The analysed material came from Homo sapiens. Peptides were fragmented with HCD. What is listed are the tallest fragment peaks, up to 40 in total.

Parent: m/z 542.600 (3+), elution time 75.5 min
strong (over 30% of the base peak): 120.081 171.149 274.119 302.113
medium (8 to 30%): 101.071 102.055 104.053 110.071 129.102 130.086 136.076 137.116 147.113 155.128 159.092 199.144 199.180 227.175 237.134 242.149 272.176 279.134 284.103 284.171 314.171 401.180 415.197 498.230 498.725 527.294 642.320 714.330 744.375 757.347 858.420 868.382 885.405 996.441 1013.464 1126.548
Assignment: VVDWIQQDDGSVHK
Assignment confidence: fairly confident, 90%
Formula: C71H108N20O24 | Share of listed intensity explained: 71% | Backbone bonds with an ion: 10 of 13 | Protein: Protein-glutamine gamma-glutamyltransferase 2 (TGM2, P21980) | Protein positions: 401-414 | Organism: Homo sapiens | Measured neutral mass: 1624.778 Da | Residues the ladder does not order: G10-V12
Ion assignments:
  171.15 a_2
  302.11 DW internal
  274.12 DW-CO internal
  199.14 b_2
  159.09 imm. W
  996.44 y_9-NH3
  1013.46 y_9
  757.35 y_7
  110.07 imm. H
  284.17 y_2
  868.38 y_8-NH3
  885.41 y_8
  498.73 y_9-NH3(2+)
  147.11 y_1
  527.29 y_5
  129.10 y_1-H2O
  237.13 VH internal
  101.07 imm. Q
  314.17 b_3
  130.09 y_1-NH3
  401.18 VDW internal
  642.32 y_6
  498.23 y_9-H2O(2+)
  1126.55 y_10
  415.20 DWI internal
  714.33 y_12(2+)
  242.15 IQ internal